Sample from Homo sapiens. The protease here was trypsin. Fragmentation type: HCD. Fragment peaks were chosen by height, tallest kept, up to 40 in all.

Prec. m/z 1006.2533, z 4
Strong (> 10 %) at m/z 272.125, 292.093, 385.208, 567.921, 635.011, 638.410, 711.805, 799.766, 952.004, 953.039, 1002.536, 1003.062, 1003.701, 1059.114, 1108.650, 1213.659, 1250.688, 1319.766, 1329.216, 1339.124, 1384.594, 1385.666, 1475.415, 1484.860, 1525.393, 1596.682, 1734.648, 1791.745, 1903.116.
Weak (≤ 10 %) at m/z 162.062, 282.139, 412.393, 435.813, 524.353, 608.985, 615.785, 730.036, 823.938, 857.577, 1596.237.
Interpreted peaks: 952.004 [y17(2+)], 635.011 [y17(3+)], 1002.536 [y18(2+)], 1213.659 [y22(2+)], 272.125 [b3], 385.208 [b4], 1384.594 [b12], 1596.682 [b14]
Candidate sequences:
  GDVIC(+57.02)YYGNRGEPDPIVLTPGTYGLSNALLETPWRK | possible